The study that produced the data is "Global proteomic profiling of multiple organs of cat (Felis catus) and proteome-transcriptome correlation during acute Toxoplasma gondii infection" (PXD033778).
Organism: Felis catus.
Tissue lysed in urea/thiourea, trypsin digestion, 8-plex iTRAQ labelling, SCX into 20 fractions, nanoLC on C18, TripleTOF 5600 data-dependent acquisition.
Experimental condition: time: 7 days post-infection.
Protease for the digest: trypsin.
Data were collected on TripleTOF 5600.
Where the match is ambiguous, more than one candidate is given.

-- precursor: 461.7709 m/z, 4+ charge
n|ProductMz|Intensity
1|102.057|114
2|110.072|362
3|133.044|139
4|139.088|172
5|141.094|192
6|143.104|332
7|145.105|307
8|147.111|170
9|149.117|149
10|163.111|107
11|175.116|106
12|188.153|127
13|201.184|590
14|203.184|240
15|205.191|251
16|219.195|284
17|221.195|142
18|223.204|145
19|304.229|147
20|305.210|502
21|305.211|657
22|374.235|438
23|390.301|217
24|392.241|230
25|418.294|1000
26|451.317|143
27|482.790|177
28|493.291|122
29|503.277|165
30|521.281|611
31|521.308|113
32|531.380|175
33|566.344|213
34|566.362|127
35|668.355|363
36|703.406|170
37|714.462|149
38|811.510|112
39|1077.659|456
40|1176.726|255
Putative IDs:
1. (+304.21)-SEFVILRDEK(+304.21) (confidence 0.99)
Elemental formula: C69[13C]14H138N20[15N]2O24
Monoisotopic mass: 1843.0665 Da
Error: -6.5 ppm
Bond coverage: 6 of 9
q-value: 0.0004
Source protein: Tyrosine--tRNA ligase (YARS1, A0ABI8AN20)
Position in protein: 309-318
Observed mass: 1843.054 Da
Order not fixed by the main ion series: L6-E9
Fragment matches:
m/z 451.317: y_1
m/z 482.790: y_5^2+
m/z 1077.659: y_6
m/z 1176.726: y_7
m/z 392.241: b_1
m/z 521.281: b_2
m/z 668.355: b_3
m/z 503.277: b_2-H2O
m/z 566.344: b_7-H2O^2+
m/z 493.291: a_2
m/z 305.211: cleaved tag